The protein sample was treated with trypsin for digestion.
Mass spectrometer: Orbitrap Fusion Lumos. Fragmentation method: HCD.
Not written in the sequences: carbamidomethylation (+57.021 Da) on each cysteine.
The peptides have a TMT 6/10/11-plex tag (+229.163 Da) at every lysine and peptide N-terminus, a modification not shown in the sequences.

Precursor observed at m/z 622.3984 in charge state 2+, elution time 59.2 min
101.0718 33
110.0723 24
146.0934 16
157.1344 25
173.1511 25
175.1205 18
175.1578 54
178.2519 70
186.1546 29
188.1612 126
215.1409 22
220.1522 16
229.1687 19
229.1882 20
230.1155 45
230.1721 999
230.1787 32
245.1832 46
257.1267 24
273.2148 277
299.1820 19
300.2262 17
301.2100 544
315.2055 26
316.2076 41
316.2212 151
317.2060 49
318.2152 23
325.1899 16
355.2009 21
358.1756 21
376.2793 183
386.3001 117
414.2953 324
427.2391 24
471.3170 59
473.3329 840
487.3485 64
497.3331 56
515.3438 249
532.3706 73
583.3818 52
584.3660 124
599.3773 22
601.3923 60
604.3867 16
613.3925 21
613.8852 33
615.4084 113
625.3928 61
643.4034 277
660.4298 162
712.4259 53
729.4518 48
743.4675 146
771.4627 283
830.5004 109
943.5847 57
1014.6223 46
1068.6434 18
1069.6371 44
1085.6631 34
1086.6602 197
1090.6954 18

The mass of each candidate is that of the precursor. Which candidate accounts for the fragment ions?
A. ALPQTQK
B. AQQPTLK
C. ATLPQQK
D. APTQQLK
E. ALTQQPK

E, namely ALTQQPK.

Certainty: 99%
Ions assigned:
376.28 y1
473.33 y2
601.39 y3
729.45 y4
830.50 y5
943.58 y6
301.21 b1
414.30 b2
515.34 b3
643.40 b4
771.46 b5
583.38 y3-H2O
584.37 y3-NH3
712.43 y4-NH3
497.33 b3-H2O
625.39 b4-H2O
273.21 a1
386.30 a2
487.35 a3
615.41 a4
743.47 a5
613.39 parent-H2O^2
613.89 parent-NH3^2
215.14 LT internal
230.12 TQ internal
257.13 QQ internal
358.18 TQQ internal
101.07 imm(Q)
230.17 whole tag